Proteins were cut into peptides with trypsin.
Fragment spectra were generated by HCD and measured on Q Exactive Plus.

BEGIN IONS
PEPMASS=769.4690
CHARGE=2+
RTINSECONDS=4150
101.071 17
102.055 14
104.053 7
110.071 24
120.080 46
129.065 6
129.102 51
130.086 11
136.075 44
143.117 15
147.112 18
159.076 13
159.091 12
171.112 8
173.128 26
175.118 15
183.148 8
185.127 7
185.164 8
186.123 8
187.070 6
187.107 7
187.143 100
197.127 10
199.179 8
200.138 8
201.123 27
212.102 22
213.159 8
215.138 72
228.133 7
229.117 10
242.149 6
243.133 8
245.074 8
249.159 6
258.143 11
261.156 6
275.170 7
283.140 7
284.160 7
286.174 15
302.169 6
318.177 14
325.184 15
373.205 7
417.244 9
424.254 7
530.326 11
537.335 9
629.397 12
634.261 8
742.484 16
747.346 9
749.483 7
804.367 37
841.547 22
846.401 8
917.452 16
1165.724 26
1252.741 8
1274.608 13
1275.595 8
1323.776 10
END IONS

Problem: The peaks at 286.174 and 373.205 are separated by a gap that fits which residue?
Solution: Observed difference: 87.031. Matching residue: serine (S). Residue mass: 87.032.

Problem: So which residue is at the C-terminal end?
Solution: It is lysine (K).

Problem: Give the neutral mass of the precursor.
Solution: From (m/z − 1.00728) × 2 we get 1536.923 Da.

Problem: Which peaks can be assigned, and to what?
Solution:
- 129.102: y1-H2O
- 130.086: y1-NH3
- 147.112: y1
- 187.143: a2
- 197.127: b2-H2O
- 215.138: b2
- 261.156: y2
- 286.174: b3
- 318.177: y3
- 325.184: int PNI
- 373.205: b4
- 417.244: y4
- 424.254: int PNIV
- 530.326: y5
- 537.335: int PNIVI
- 629.397: y6
- 742.484: y7
- 841.547: y8
- 1165.724: y11
- 1252.741: y12
- 1323.776: y13

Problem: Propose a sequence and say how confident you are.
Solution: TLASPNIVIVLVGNK
P(correct): 0.99

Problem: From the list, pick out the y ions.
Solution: y1, y2, y3, y4, y5, y6, y7, y8, y11, y12 and y13.

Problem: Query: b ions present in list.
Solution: b2, b3 and b4.